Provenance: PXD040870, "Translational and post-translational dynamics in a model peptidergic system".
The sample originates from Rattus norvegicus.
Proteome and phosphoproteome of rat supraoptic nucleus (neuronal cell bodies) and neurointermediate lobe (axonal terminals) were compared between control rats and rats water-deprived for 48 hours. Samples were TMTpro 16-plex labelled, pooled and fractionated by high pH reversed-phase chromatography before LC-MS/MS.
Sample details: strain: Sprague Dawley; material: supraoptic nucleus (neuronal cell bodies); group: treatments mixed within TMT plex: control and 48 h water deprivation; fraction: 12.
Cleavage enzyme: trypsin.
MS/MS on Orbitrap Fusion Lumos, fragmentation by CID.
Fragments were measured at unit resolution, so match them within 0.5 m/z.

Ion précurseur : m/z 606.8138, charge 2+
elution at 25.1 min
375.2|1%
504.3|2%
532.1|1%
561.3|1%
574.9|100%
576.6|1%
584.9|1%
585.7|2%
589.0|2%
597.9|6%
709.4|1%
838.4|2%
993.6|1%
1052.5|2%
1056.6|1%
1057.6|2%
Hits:
1. (tmtpro)-M(ox)QEEVTR - more likely than not
2. (tmtpro)-QEFEAER - less likely
3. (tmtpro)-M(ox)QEESLR - less likely
More than one peptide fits the precursor and some of the fragments.
Labelled peaks for the first candidate:
prec-H2O^2	597.9
b4	838.4